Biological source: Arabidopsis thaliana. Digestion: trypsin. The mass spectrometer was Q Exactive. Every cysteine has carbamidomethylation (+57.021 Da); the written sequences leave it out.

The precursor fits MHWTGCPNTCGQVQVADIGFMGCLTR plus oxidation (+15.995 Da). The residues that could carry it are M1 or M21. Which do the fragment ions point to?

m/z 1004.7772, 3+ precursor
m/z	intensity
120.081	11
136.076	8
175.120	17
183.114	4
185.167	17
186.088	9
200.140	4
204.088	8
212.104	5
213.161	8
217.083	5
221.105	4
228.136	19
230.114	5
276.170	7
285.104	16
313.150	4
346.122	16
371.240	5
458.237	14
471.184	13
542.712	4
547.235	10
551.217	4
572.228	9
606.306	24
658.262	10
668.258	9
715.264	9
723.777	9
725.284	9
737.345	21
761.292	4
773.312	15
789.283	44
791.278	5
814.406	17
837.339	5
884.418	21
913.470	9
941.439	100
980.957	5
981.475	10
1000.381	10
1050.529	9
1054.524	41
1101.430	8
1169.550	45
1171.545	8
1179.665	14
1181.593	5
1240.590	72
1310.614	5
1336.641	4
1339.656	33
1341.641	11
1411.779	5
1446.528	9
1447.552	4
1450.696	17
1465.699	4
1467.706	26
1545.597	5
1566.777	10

The signal assigned to y8 at 941.439, y10 at 1169.550 and y11 at 1240.590 is compatible with M1 and not with M21. The modified residue is M1: M[+15.9949]HWTGCPNTCGQVQVADIGFMGCLTR.

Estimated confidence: 99%
What each peak is: {"immonium F": 120.081, "y1": 175.120, "internal GQ": 186.088, "internal QV-28": 200.140, "internal PN": 212.104, "b2-64": 221.105, "internal QV": 228.136, "y2": 276.170, "b2": 285.104, "internal PNT": 313.150, "internal CGQ": 346.122, "y3-18": 371.240, "b3": 471.184, "b9-17(2+)": 542.712, "b9(2+)": 551.217, "b4": 572.228, "y5": 606.306, "internal PNTCGQ": 658.262, "b12-17(2+)": 715.264, "b12(2+)": 723.777, "b6-64": 725.284, "y6": 737.345, "a6": 761.292, "b13(2+)": 773.312, "b6": 789.283, "b14(2+)": 837.339, "y7": 884.418, "y8": 941.439, "b8": 1000.381, "y9": 1054.524, "b9": 1101.430, "y10": 1169.550, "y11": 1240.590, "y12": 1339.656, "b12": 1446.528, "y13-17": 1450.696, "y13": 1467.706, "b13": 1545.597, "y14": 1566.777}